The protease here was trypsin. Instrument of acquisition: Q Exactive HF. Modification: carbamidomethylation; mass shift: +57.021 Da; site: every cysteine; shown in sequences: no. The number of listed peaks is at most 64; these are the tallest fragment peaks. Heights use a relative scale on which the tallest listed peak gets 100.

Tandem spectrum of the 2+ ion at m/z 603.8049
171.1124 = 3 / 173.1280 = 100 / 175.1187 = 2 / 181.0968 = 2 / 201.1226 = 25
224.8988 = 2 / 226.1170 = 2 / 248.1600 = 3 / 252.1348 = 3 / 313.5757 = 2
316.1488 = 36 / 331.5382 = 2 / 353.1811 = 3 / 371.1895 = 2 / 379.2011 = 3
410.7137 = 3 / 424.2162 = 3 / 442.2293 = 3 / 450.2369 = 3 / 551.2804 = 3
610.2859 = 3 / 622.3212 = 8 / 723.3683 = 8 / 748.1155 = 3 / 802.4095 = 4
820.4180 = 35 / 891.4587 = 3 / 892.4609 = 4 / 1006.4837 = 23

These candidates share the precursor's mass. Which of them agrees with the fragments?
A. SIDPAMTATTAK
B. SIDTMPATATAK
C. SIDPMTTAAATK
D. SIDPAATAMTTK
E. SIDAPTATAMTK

SIDAPTATAMTK, listed as E.

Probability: 99%
What each peak is:
  248.16 y2
  379.20 y3
  450.24 y4
  551.28 y5
  622.32 y6
  723.37 y7
  820.42 y8
  410.71 y8²⁺
  891.46 y9
  1006.48 y10
  201.12 b2
  316.15 b3
  353.18 y7-H2O²⁺
  802.41 y8-H2O
  173.13 a2
  371.19 internal-PTAT
  442.23 internal-PTATA